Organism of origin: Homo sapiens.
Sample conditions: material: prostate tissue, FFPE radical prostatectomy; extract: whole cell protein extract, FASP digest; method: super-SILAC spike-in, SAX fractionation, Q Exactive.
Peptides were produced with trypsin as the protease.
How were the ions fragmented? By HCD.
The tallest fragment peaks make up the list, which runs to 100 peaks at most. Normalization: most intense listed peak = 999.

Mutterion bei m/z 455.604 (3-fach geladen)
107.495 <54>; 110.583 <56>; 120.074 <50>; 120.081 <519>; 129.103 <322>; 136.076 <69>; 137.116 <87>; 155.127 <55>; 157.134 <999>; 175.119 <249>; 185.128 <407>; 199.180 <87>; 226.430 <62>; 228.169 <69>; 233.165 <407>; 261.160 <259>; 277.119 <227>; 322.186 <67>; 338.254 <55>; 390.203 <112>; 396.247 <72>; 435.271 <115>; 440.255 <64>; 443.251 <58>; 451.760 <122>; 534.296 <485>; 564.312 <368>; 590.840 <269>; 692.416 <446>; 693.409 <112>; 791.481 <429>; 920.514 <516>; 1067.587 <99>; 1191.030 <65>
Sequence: ALLFEVKEIFR
Certainty: 99%
Chemical formula: C66H105N15O16; Theoretical neutral mass: 1363.7864 Da; Matched intensity: 84%; Bond coverage: 9 of 10; Protein's organism: Homo sapiens; Measured neutral mass: 1363.790 Da; Order taken from the database: A1-L2
Explained peaks: 120.081 [immonium F], 157.134 [a2], 175.119 [y1], 185.128 [b2], 228.169 [int(VK)], 233.165 [int(LF-CO)], 261.160 [int(LF)], 277.119 [int(FE)], 322.186 [y2], 390.203 [int(LFE)], 396.247 [y6++], 435.271 [y3], 451.760 [y7-H2O++], 534.296 [y8++], 564.312 [y4], 590.840 [y9++], 692.416 [y5], 791.481 [y6], 920.514 [y7], 1067.587 [y8]